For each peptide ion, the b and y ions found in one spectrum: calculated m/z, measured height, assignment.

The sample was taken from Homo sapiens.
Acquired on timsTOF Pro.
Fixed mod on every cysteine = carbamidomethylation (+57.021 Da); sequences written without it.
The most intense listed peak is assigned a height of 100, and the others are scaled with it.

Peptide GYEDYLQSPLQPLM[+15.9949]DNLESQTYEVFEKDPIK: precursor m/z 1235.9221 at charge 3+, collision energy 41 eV
```text
#1 (357.250,28) <y3>
#2 (465.162,55) <b4>
#3 (600.372,91) <y5>
#4 (628.225,71) <b5>
#5 (634.332,88) <y10^2>
#6 (729.414,28) <y6>
#7 (741.309,87) <b6>
#8 (792.401,59) <y13^2>
#9 (869.368,48) <b7>
#10 (876.483,17) <y7>
#11 (956.400,100) <b8>
#12 (1166.536,49) <b10>
#13 (1206.586,93) <y20^2>
#14 (1270.615,37) <y21^2>
#15 (1294.595,26) <b11>
#16 (1327.157,26) <y22^2>
#17 (1375.683,87) <y23^2>
#18 (1419.199,90) <y24^2>
#19 (1483.229,12) <y25^2>
```

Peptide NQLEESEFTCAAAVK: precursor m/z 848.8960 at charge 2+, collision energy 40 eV
```text
#1 (243.109,100) <b2>
#2 (246.181,51) <y2>
#3 (317.218,50) <y3>
#4 (356.193,77) <b3>
#5 (388.255,53) <y4>
#6 (459.293,54) <y5>
#7 (485.235,100) <b4>
#8 (614.278,63) <b5>
#9 (619.323,49) <y6>
#10 (701.310,37) <b6>
#11 (720.371,43) <y7>
#12 (830.353,24) <b7>
#13 (867.439,57) <y8>
#14 (977.421,18) <b8>
#15 (996.482,35) <y9>
#16 (1083.514,58) <y10>
#17 (1212.557,72) <y11>
#18 (1309.536,27) <b11>
#19 (1341.599,19) <y12>
#20 (1454.683,29) <y13>
```

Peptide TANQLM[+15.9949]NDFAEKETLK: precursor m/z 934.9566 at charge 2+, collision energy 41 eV
```text
#1 (260.197,55) <y2>
#2 (287.135,87) <b3>
#3 (361.245,32) <y3>
#4 (415.194,78) <b4>
#5 (490.287,79) <y4>
#6 (528.278,100) <b5>
#7 (618.382,57) <y5>
#8 (818.462,48) <y7>
#9 (904.383,52) <b8>
#10 (1051.451,41) <b9>
#11 (1341.635,47) <y11>
#12 (1508.669,74) <b13>
#13 (1609.716,23) <b14>
```

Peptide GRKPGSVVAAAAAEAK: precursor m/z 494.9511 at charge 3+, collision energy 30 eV
```text
#1 (214.130,23) <b2>
#2 (218.150,18) <y2>
#3 (248.653,27) <b5^2>
#4 (292.169,29) <b6^2>
#5 (341.703,51) <b7^2>
#6 (342.225,27) <b3>
#7 (347.193,40) <y3>
#8 (391.238,28) <b8^2>
#9 (418.230,42) <y4>
#10 (426.756,32) <b9^2>
#11 (439.278,21) <b4>
#12 (462.275,19) <b10^2>
#13 (489.267,52) <y5>
#14 (494.277,19) <y11^2>
#15 (496.299,38) <b5>
#16 (497.793,30) <b11^2>
#17 (533.312,11) <b12^2>
#18 (560.304,75) <y6>
#19 (583.331,26) <b6>
#20 (631.341,53) <y7>
#21 (633.352,18) <b14^2>
#22 (635.362,12) <y14^2>
#23 (682.399,79) <b7>
#24 (702.378,100) <y8>
#25 (781.468,17) <b8>
#26 (801.446,30) <y9>
#27 (852.505,17) <b9>
#28 (900.515,15) <y10>
#29 (923.542,21) <b10>
#30 (994.579,7) <b11>
#31 (1065.616,17) <b12>
```